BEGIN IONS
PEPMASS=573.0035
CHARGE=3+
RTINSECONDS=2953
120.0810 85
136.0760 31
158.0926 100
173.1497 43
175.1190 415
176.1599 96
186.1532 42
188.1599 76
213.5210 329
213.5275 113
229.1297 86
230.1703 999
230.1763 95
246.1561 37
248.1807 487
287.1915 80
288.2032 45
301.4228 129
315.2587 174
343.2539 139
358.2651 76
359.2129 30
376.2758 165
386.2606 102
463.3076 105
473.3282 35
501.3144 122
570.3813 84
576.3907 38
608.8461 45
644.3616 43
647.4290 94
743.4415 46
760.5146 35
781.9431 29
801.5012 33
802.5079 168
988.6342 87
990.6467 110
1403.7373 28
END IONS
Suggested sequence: (+229.16)-K(+229.16)EEELQ(+0.98)AALAR, 0.98
Mass error: +3.7 ppm | Bond coverage: 5 of 10 | Order taken from the database: K1-E4, L5-Q6, A8-L9
Identified fragments:
175.12  y1
246.16  y2
501.31  y5
743.44  y7
608.85  b6^2+
644.36  b7^2+
158.09  y1-NH3
229.13  y2-NH3
230.17  cleaved tag

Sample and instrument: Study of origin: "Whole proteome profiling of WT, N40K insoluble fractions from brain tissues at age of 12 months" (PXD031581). The sample was obtained from Mus musculus. The sample: run type: fraction series; material: hippocampus; time: 12 months of age; extract: RIPA-insoluble fraction (8 M urea, 2% SDS); tmt mix: wild type and N40K transgenic; fraction: 32. Digestion enzyme: trypsin. Fragmentation was carried out by HCD, with Q Exactive HF as the instrument.